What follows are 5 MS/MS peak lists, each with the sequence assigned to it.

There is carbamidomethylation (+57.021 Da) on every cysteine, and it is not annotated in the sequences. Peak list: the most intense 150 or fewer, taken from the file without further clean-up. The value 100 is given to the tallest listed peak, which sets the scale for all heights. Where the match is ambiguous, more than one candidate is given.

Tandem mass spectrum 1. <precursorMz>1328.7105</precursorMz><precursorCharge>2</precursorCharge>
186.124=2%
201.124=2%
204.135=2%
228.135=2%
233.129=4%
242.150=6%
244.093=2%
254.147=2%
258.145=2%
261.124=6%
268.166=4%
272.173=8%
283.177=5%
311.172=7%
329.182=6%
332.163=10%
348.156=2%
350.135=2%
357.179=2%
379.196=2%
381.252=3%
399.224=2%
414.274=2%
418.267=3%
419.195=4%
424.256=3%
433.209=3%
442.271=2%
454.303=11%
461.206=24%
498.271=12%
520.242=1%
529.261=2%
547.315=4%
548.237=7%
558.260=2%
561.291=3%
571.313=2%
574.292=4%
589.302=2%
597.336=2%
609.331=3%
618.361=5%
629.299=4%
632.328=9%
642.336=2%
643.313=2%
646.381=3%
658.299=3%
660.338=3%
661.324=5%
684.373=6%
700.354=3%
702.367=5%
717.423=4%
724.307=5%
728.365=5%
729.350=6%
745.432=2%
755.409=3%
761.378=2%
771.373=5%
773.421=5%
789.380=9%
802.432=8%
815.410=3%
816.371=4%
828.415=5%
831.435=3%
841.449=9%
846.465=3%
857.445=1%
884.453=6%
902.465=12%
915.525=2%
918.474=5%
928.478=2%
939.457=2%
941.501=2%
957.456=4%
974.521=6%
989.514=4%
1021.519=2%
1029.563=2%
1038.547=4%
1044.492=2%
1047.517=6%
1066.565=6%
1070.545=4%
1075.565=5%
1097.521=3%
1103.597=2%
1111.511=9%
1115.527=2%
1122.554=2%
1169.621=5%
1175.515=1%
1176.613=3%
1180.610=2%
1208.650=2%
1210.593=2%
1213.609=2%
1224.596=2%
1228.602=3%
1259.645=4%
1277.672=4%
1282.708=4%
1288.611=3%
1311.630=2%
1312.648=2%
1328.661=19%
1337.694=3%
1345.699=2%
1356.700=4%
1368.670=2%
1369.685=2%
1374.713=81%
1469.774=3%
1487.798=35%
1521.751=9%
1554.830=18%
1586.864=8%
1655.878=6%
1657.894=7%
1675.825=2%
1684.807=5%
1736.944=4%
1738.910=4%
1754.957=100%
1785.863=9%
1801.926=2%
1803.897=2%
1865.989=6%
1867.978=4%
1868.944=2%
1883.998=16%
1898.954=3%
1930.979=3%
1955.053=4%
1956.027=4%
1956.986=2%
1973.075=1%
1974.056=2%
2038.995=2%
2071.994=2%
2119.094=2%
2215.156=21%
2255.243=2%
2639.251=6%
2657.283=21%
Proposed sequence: IGALSPYAEPAVLPTTTGAEAVESALK
Conf.: 90%
Close rivals: IGASLPYAEPAVLPTTTGAEAVESALK (5%)
Fragment matches (best match): internal LS (201.124), internal PY-CO (233.129), b3 (242.150), internal PY (261.124), internal PAV (268.166), internal GALS (329.182), internal PYA (332.163), internal SPY (348.156), internal PAVL (381.252), a5 (414.274), y4 (418.267), internal SPYA (419.195), b5-H2O (424.256), b5 (442.271), internal PYAE (461.206), internal PTTTGA (529.261), y5 (547.315), internal PYAEP (558.260), internal PYAEPA (629.299), y6 (646.381), b7-H2O (684.373), y7 (717.423), b8-H2O (755.409), b8 (773.421), y8 (846.465), b9-H2O (884.453), b9 (902.465), y10 (974.521), b11 (1070.545), y11 (1075.565), b12 (1169.621), y12 (1176.613), y13-H2O (1259.645), y13 (1277.672), b13 (1282.708), y14-H2O (1356.700), y14 (1374.713), y15-H2O (1469.774), y15 (1487.798), y16 (1586.864), y17 (1657.894), y18-H2O (1736.944), y18 (1754.957), y19-H2O (1865.989), y19 (1883.998), y20 (1955.053), y22 (2215.156)

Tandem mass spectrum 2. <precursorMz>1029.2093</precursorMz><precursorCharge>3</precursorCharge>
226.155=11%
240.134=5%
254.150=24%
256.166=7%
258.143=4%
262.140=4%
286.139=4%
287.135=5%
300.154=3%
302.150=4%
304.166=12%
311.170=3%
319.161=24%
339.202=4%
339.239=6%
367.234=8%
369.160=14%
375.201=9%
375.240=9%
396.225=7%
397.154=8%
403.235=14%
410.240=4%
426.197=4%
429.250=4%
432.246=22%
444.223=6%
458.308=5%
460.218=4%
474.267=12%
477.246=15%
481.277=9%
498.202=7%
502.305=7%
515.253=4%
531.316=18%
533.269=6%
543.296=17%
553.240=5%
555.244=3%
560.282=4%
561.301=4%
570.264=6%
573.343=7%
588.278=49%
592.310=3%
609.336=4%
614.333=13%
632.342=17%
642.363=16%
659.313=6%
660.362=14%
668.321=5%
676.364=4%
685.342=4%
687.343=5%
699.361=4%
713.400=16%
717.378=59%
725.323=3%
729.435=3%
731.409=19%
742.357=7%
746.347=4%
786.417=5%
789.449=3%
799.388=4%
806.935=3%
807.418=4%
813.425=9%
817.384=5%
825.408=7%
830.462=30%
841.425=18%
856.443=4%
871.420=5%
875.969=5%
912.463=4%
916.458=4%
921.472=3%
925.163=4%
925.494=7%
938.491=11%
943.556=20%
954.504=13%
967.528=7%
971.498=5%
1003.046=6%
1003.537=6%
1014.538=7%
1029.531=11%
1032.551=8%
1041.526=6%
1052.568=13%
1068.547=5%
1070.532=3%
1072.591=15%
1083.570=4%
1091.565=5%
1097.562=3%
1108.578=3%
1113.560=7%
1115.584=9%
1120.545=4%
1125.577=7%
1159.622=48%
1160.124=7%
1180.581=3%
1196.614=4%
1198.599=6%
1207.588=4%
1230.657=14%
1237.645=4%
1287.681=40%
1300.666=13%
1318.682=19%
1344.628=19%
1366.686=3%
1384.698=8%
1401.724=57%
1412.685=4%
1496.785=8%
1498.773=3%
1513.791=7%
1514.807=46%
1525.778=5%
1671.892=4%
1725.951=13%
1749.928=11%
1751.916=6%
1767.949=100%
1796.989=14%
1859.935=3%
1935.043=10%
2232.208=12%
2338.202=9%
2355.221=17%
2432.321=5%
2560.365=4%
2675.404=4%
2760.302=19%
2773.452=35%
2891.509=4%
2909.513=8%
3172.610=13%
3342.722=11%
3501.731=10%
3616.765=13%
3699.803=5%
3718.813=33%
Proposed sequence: VVGFVASAPGFTGQPGVINGASELLGEVLGDK
Conf.: 99%
Close rivals: n/a
Fragment matches: internal VAS-H2O (240.134), internal PGV (254.150), b3 (256.166), internal VAS (258.143), y2 (262.140), internal GEV (286.139), internal TGQ (287.135), internal LGE (300.154), internal PGF (302.150), internal VGF (304.166), y3 (319.161), internal PGVI (367.234), internal GFVA (375.201), a4 (375.240), b4 (403.235), y4 (432.246), internal PGFTG (460.218), internal PGVIN (481.277), b5 (502.305), y5 (531.316), b6 (573.343), internal PGFTGQ (588.278), b7-H2O (642.363), y7-H2O (699.361), b8-H2O (713.400), y7 (717.378), b8 (731.409), y8 (830.462), y18-NH3 2+ (875.969), b11-H2O (1014.538), b11 (1032.551), y10 (1072.591), b12-H2O (1115.584), y11 (1159.622), y12 (1230.657), y13 (1287.681), b14-H2O (1300.666), b14 (1318.682), y14-NH3 (1384.698), y14 (1401.724), y15-H2O (1496.785), y15 (1514.807), y18-H2O (1749.928), y18 (1767.949), y24-NH3 (2338.202), y24 (2355.221)

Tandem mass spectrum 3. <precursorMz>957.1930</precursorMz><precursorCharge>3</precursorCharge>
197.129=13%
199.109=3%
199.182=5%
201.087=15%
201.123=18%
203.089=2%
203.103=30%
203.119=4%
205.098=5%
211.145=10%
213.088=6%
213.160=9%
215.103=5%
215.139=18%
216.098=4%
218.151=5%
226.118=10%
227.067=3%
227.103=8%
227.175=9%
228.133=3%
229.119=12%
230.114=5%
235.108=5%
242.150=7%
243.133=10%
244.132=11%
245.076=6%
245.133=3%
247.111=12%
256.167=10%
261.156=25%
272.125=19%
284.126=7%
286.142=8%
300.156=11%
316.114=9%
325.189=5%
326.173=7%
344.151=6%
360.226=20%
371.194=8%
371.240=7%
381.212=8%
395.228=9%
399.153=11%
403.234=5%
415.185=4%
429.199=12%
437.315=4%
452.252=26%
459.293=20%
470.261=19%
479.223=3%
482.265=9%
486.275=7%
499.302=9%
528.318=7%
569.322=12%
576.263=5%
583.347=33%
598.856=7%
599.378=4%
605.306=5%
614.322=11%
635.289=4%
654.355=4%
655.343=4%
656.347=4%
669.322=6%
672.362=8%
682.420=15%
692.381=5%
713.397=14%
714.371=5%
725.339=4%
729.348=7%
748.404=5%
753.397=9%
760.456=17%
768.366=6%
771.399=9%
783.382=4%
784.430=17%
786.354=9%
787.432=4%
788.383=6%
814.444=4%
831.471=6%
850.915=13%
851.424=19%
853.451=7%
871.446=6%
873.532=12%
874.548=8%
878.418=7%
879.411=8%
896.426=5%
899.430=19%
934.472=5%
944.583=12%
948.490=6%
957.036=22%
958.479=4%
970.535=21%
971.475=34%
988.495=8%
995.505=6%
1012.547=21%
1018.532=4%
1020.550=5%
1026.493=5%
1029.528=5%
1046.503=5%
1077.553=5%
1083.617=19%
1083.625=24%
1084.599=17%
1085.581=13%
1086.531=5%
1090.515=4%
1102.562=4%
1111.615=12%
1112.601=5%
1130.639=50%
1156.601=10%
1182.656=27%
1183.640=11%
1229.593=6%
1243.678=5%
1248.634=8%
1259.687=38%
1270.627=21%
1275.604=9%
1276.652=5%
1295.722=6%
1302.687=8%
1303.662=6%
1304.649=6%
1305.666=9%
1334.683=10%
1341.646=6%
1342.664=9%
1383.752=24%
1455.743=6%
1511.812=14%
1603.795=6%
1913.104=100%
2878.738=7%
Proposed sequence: VM(ox)QSGKPLLIIAEDVEGEALSTLVVNK
Conf.: 99%
Close rivals: n/a
Fragment matches: y2-NH3 (244.132), y2-NH3 M+1 (245.133), b2 (247.111), y2 (261.156), internal VEG (286.142), internal AED (316.114), y3 (360.226), internal GEAL (371.194), internal AEDV (415.185), internal IAED (429.199), internal PLLI (437.315), y4 (459.293), b11 2+ (598.856), y7 (760.456), y8 (873.532), y9 (944.583), b9 (970.535), b10 (1083.625), y11 (1130.639), y12 (1259.687), b14 (1511.812)

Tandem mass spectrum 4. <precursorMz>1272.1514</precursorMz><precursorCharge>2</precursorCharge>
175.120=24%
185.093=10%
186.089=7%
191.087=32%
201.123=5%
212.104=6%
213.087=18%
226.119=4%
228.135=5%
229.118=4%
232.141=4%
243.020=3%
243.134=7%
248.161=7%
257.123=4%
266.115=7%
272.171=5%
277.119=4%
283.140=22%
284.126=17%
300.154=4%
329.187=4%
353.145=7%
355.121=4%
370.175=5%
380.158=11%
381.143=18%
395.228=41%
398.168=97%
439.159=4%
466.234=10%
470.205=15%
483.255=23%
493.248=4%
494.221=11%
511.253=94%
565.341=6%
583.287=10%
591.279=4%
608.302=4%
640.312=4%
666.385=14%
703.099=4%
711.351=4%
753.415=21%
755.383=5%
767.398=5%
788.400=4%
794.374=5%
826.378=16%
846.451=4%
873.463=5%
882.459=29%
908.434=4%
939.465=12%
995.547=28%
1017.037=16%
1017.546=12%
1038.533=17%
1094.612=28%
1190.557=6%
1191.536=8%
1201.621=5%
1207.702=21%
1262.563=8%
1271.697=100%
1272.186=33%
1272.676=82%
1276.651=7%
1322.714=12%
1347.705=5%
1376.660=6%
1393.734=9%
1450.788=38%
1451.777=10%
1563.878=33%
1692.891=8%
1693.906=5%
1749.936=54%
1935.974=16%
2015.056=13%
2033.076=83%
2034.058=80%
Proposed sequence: DPANLPWGELGADIVIESTGIFTK
Conf.: 99%
Close rivals: n/a
Fragment matches: a2 (185.093), internal AN (186.089), internal DI-CO (201.123), b2 (213.087), internal NL (228.135), internal DI (229.118), internal EL (243.134), y2 (248.161), b3-H2O (266.115), internal PAN (283.140), b3 (284.126), internal GEL (300.154), a4 (370.175), b4-H2O (380.158), b4-NH3 (381.143), y3 (395.228), b4 (398.168), internal PWGE (470.205), a5 (483.255), b5-H2O (493.248), b5-NH3 (494.221), b5 (511.253), y5 (565.341), internal PWGEL (583.287), b6-NH3 (591.279), b6 (608.302), internal PWGELG (640.312), y6 (666.385), y7 (753.415), b7 (794.374), y8 (882.459), y9 (995.547), y19 2+ (1017.037), y19 2+ M+1 (1017.546), y10 (1094.612), y11 (1207.702), y12 (1322.714), y13 (1393.734), y14 (1450.788), y15 (1563.878), y16 (1692.891), y16 M+1 (1693.906), y17 (1749.936), y18 (1935.974), y19-H2O (2015.056), y19 (2033.076)

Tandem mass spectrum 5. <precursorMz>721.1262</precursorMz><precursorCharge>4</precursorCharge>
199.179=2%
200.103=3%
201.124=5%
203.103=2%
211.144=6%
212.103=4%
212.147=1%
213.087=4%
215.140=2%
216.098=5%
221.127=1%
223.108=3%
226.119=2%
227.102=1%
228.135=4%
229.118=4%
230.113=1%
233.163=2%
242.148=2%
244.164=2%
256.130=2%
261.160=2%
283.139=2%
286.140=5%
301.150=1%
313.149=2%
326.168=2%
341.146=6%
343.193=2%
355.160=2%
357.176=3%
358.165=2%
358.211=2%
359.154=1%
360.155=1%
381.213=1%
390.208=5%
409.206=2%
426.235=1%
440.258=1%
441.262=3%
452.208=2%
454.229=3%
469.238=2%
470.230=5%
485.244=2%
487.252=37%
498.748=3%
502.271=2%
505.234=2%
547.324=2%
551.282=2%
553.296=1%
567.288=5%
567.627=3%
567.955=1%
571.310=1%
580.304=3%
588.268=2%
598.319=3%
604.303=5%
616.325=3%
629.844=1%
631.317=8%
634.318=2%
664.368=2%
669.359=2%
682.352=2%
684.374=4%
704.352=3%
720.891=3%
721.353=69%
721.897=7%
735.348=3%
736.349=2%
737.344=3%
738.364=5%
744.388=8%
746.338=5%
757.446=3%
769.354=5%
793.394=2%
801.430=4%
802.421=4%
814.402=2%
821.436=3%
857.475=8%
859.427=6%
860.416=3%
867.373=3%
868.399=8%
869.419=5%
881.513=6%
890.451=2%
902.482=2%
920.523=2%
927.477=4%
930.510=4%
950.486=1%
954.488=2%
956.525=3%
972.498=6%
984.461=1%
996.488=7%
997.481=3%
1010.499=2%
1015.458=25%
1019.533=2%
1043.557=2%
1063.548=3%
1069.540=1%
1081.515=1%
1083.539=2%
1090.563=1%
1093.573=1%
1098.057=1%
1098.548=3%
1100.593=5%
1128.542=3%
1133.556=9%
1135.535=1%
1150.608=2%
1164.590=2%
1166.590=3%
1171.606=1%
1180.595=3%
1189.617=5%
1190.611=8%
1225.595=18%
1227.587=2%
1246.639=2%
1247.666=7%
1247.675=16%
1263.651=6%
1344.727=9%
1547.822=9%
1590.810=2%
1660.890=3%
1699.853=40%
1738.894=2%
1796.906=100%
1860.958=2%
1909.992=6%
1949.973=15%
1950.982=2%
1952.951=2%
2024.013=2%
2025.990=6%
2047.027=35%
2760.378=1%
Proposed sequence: TTAQTLAGLDLPPQEVLHHLDEQAQR
Conf.: 99%
Close rivals: n/a
Fragment matches: b2 (203.103), b3-H2O (256.130), internal TAQ-H2O (283.139), internal GLD (286.140), internal TAQ (301.150), internal PQE (355.160), internal QEV (357.176), internal PQEV (454.229), y8 2+ (498.748), y4 (502.271), internal PPQEV (551.282), y14 3+ (567.288), y14 3+ M+1 (567.627), b6-H2O (598.319), b6 (616.325), y5 (631.317), internal PPQEVL (664.368), b7-H2O (669.359), b8 (744.388), y6 (746.338), y13-NH3 2+ (793.394), b9 (857.475), y7 (859.427), y15-NH3 2+ (890.451), y25 3+ (927.477), b10-H2O (954.488), b10 (972.498), y8 (996.488), y19 2+ (1098.057), y9 (1133.556), b22 2+ (1190.611), y10 (1246.639), y14 (1699.853), y15 (1796.906), y16 (1909.992)

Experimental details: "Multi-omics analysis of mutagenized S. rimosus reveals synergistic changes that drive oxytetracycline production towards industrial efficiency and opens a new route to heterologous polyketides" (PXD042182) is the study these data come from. The sample analysed here came from Streptomyces rimosus subsp. rimosus. The protein sample was treated with trypsin for digestion. Instrument = Q Exactive HF. These are deconvoluted peaks, so an ion of higher charge, the precursor included, can appear at its 1+ m/z.